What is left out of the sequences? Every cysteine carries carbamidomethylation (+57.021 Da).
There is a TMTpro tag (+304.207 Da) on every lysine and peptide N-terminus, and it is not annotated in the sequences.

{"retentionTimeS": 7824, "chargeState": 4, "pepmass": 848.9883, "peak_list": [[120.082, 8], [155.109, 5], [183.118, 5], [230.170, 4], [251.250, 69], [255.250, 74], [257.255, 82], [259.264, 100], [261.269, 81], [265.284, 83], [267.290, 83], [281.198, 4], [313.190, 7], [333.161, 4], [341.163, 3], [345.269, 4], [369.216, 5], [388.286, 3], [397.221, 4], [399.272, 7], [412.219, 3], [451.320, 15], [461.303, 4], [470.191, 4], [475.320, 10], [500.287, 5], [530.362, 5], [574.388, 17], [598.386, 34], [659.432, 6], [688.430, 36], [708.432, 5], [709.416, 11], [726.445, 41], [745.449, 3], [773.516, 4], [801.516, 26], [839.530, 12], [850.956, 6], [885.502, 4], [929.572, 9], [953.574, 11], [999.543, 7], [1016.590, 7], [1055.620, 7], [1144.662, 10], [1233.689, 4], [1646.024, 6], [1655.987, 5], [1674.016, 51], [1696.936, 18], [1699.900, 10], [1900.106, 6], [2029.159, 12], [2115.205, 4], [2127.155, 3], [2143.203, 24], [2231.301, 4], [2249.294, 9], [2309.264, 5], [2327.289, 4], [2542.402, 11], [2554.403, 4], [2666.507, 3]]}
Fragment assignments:
y(1) +K: 451.32
y(2) +F: 598.39
y(3) +Q: 726.45
y(4) +I: 839.53
y(5) +N: 953.57
y(14): 2249.29
b(2) +GL: 475.32
b(3) +V: 574.39
b(4) +N: 688.43
b(5) +L: 801.52
b(6) +Q: 929.57
b(9) +SGA: 1144.66
b(11) +PK: 1674.02
b(13) +PE: 1900.11
b(14) +E: 2029.16
b(15) +N: 2143.20
b(17) +PS: 2327.29
b(19) +LN: 2554.40
y(3)-H2O: 708.43
y(3)-NH3: 709.42
b(8)-H2O: 1055.62
b(17)-H2O: 2309.26
a(5): 773.52
a(11): 1646.02
a(15): 2115.21
int(NPSL): 412.22
int(PEEN): 470.19
int(PKPEE): 885.50
int(PKPEEN): 999.54
imm(F): 120.08
Sequence: GLVNLQSGAPKPEENPSLNIQFK
Estimated confidence: near certain
PTMs: only the fixed ones
Molecular formula: C134[13C]21H253N33[15N]6O44
Monoisotopic mass: 3391.9285 Da
Precursor error: -1.3 ppm
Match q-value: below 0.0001
Protein's organism: Cricetulus griseus

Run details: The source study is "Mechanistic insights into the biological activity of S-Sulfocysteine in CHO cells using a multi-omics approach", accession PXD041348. Sample organism: Cricetulus griseus. Sample conditions: run type: fraction series; strain: CHO-K1 GS; material: cells; extract: tryptic peptides, high pH reversed-phase fraction; fraction: fraction 4. Enzyme used for proteolysis: trypsin. Acquisition instrument: timsTOF Pro.